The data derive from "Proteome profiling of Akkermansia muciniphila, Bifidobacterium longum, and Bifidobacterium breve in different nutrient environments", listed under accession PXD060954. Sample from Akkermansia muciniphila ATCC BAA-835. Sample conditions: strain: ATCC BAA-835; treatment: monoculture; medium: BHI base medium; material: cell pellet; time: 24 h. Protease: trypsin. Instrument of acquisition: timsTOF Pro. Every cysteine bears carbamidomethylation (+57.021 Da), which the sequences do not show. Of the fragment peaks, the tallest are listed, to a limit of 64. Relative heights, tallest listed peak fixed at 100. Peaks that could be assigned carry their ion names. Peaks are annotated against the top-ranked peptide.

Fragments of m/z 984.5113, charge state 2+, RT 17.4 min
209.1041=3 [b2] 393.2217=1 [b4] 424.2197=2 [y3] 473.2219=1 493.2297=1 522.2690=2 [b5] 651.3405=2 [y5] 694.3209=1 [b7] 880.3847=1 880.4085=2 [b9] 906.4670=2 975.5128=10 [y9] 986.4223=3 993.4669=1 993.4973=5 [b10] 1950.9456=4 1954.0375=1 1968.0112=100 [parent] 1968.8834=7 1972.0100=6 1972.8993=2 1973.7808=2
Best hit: HALAEGDSVIPAGVNLNYK - high
Formula: C87H138N24O28
Monoisotopic mass: 1967.0112 Da
Precursor mass error: -1.6 ppm
Intensity explained: 81%
Protein match: Uncharacterized protein (Amuc_0435, B2UNG1)
Residues: 65-83
Organism: Akkermansia muciniphila
Peptide ends: one end was not made by the enzyme
Order not shown by the fragments: H1-A2, L3-A4, G6-D7, S8-V9, P11-V14, N15-L16, N17-K19